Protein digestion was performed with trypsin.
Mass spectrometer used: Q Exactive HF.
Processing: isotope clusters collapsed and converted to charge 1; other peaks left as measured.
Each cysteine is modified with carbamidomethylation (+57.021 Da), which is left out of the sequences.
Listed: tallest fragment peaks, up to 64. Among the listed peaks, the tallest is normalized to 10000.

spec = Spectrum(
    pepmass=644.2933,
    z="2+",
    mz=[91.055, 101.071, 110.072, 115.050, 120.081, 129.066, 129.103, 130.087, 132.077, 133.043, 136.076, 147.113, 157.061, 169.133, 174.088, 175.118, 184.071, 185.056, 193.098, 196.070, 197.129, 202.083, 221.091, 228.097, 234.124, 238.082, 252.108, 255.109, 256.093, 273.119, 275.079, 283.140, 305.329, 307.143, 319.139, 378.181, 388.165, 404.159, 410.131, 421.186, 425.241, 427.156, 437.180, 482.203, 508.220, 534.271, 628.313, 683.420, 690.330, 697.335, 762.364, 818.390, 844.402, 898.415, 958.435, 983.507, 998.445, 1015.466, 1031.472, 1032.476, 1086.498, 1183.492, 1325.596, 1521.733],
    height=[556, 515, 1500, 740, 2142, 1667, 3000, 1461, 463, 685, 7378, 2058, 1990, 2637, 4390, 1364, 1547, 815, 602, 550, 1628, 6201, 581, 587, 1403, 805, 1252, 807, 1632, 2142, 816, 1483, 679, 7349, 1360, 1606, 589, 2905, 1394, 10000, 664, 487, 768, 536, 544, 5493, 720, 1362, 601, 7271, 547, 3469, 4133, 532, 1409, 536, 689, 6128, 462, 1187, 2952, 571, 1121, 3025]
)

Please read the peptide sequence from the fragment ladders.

A precursor at m/z 644.2933 with charge 2+ means a neutral mass of 1286.572 Da.

Take water plus a proton (19.018) as the start and read the y series from the C-terminus:
y1 147.113: +128.095 = K
y2 307.143: +160.030 = C(+57.02)
y3 421.186: +114.043 = N
y4 534.271: +113.085 = L/I
y5 697.335: +163.064 = Y
y6 844.402: +147.067 = F
y7 958.435: +114.033 = N
y8 1015.466: +57.031 = G
y9 1086.498: +71.032 = A
Difference between MH+ and the last y ion: 201.08 = possibly N + S

Here is the b series, read from the N-terminus and starting from a proton (1.007):
b2 202.083: +201.076 = possibly N + S
b3 273.119: +71.036 = A

These singly charged ions give only part of the sequence: <gap 201.076>AGNFYLNCK. L = Leu or Ile.

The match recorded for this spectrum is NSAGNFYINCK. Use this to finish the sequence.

201.076: NS, 201.075 by calculation
The whole peptide comes to 1286.571 Da, against 1286.572 measured.

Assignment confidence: 0.99
Marked peaks:
101.071	int. AG-CO
120.081	imm(F)
129.066	int. AG
129.103	y1-H2O
130.087	y1-NH3
133.043	imm(C(cam))
136.076	imm(Y)
147.113	y1
174.088	a2
184.071	b2-H2O
185.056	b2-NH3
202.083	b2
255.109	b3-H2O
256.093	b3-NH3
273.119	b3
275.079	int. NC
307.143	y2
319.139	int. GNF
388.165	int. INC
404.159	y3-NH3
421.186	y3
427.156	b5-NH3
482.203	int. GNFY
534.271	y4
697.335	y5
844.402	y6
958.435	y7
998.445	y8-NH3
1015.466	y8
1086.498	y9